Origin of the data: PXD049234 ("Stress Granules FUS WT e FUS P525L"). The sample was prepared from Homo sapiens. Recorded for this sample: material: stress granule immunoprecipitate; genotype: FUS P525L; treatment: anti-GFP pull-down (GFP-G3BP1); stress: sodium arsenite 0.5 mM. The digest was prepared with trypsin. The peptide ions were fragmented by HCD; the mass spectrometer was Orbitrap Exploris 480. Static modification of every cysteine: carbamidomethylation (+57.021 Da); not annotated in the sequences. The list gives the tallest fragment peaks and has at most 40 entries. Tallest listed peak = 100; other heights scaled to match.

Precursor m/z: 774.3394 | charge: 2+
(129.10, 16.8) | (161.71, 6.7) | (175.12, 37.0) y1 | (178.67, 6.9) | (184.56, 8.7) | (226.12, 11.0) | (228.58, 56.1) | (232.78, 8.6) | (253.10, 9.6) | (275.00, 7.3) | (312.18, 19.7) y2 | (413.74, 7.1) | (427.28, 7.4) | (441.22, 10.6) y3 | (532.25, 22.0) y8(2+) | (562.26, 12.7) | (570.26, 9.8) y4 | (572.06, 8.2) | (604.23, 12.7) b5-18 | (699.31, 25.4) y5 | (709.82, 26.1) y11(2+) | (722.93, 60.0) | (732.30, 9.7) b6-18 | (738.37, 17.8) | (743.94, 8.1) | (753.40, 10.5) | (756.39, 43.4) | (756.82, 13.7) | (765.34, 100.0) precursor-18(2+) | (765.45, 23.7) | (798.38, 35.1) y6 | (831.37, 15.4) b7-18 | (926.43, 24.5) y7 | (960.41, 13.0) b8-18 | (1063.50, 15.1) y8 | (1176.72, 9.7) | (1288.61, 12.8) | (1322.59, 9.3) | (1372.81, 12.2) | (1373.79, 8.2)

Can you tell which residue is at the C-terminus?
Arginine, written R.

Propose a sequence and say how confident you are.
EPEEHQVEEEHR
Match confidence: 0.99